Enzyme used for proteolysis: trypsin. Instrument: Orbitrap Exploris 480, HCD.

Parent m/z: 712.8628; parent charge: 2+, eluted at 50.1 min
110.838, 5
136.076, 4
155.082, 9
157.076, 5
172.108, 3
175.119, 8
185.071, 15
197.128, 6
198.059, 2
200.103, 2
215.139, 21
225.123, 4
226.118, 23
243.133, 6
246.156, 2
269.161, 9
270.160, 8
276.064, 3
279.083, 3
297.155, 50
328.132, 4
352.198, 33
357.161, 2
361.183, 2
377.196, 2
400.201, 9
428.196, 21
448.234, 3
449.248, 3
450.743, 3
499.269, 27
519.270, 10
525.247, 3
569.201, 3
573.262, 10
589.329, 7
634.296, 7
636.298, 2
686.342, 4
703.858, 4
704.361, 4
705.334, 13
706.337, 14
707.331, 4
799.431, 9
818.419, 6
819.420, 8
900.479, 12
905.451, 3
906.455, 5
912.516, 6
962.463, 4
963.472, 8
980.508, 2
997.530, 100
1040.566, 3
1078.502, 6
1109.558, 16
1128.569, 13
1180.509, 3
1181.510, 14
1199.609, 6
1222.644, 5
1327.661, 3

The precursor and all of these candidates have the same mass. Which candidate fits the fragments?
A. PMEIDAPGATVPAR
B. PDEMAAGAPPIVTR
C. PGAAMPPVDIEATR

PGAAMPPVDIEATR, labeled C. Number of matched b and y ions: 3 for A, 2 for B and 15 for C.

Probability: 99%
Peak assignments:
175.119 y1 +R
589.329 y5
704.361 y6 +D
900.479 y8 +PV
450.743 y8++
997.530 y9 +P
499.269 y9++
1128.569 y10 +M
1199.609 y11 +A
1327.661 y13 +GA
155.082 b2 +PG
226.118 b3 +A
297.155 b4 +A
428.196 b5 +M
525.247 b6 +P
686.342 y6-H2O
980.508 y9-NH3
269.161 a4
400.201 a5
703.858 precursor-H2O++
197.128 internal PV
200.103 internal GAA
215.139 internal IE-CO
225.123 internal IE-H2O
243.133 internal IE